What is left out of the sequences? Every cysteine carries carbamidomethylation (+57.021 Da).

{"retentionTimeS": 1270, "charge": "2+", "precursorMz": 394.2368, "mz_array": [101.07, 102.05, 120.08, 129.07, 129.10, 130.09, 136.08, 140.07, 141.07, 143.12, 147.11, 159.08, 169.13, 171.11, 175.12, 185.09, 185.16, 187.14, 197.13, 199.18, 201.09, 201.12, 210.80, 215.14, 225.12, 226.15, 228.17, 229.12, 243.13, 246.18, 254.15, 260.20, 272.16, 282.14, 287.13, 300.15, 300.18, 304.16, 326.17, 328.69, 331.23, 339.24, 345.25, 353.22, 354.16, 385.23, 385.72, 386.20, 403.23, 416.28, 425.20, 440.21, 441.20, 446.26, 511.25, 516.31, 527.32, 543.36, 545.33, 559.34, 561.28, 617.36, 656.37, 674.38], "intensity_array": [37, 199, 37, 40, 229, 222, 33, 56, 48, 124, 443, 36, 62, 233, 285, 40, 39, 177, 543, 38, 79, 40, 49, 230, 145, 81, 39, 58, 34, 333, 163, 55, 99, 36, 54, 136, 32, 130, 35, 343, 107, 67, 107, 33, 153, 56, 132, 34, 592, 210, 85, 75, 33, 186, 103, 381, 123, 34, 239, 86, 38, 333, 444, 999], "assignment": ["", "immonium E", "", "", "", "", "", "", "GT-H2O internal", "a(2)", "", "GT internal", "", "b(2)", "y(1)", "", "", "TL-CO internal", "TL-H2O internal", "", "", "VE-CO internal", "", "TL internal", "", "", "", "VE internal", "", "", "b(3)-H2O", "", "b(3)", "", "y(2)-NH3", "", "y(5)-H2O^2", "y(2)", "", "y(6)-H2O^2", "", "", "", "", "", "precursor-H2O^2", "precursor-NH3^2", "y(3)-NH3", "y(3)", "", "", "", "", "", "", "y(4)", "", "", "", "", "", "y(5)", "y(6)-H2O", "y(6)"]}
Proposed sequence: LGTLVER
Certainty: very high, 99%
Formula: C34H62N10O11
Theoretical neutral mass: 786.4600 Da
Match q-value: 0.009
Source protein: Retinal dehydrogenase 1-like (LOC116289168, A0A6P8HH62)
Residues: 80-86
Residues whose order the peaks leave open: none

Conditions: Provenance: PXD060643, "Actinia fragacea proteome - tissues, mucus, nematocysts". The sample was prepared from Actinia fragacea. Sample conditions: extract: SDT buffer protein extract, trypsin digest. Proteins were subjected to digestion with trypsin. MS/MS acquired on Q Exactive HF.